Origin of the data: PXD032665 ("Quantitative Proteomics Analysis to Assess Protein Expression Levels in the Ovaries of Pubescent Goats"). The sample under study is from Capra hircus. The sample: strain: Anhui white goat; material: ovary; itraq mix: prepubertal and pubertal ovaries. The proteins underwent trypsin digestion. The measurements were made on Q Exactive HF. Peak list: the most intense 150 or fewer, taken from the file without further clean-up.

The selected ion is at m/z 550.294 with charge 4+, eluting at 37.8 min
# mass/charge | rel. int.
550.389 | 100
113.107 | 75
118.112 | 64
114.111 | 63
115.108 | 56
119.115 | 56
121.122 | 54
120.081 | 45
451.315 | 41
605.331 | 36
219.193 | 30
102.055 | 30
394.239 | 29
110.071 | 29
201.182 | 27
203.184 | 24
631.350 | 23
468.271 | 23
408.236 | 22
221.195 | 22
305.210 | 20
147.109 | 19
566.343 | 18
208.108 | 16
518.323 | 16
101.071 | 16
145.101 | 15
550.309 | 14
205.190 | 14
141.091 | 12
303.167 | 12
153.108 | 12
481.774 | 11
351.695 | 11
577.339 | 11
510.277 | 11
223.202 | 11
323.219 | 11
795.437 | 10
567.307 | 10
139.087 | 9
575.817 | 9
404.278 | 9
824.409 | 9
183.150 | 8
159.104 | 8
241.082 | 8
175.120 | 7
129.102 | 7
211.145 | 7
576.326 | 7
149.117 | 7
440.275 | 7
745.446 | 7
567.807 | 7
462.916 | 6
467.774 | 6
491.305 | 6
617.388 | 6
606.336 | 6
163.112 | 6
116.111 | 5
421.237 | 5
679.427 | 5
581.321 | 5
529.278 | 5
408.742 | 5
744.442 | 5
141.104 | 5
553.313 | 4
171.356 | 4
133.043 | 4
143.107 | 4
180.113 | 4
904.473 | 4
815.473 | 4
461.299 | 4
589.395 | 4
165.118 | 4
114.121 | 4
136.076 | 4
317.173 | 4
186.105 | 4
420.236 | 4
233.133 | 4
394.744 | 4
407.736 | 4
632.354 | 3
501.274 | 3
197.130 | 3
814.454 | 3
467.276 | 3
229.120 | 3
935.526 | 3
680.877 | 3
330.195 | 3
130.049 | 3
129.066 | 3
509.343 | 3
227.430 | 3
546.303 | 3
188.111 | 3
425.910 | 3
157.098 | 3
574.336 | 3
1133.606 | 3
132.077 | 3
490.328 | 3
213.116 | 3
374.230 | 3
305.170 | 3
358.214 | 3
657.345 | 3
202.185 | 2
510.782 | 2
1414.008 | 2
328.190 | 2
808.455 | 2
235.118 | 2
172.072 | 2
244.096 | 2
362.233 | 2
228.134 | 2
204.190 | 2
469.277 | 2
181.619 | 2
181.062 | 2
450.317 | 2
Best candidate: (itraq8)-YHPLFGNQEELDK(itraq8) (almost certain)
Modified residues: an iTRAQ 8-plex tag on the N-terminus and an iTRAQ 8-plex tag on K13 | Chemical formula: C86[13C]14H152N24[15N]2O29 | Theoretical neutral mass: 2197.1629 Da | Backbone bonds with an ion: 11 of 12 | Neutral mass: 2197.147 Da
Assigned peaks: 101.071 imm(Q), 102.055 imm(E), 110.071 imm(H), 113.107 tag reporter, 114.111 tag reporter, 114.121 tag reporter, 115.108 tag reporter, 116.111 tag reporter, 118.112 tag reporter, 119.115 tag reporter, 121.122 tag reporter, 136.076 imm(Y), 303.167 b2 2+, 305.210 intact tag, 351.695 b3 2+, 408.236 b4 2+, 408.742 b4 2+ isotope, 440.275 a1, 451.315 y1, 468.271 b1, 469.277 b1 isotope, 481.774 b5 2+, 501.274 b6-H2O 2+, 510.277 b6 2+, 510.782 b6 2+ isotope, 566.343 y2, 567.307 b7 2+, 567.807 b7 2+ isotope, 577.339 a2, 605.331 b2, 606.336 b2 isotope, 679.427 y3, 808.455 y4, 815.473 b4, 1133.606 b7
Probably co-isolated: (itraq8)-VGGVQC(cam)LGGTGALR, charge 3, m/z 550.31; its peaks: 175.120 y1, 461.299 b2, 518.323 b3, 617.388 b4, 631.350 y7, 745.446 b5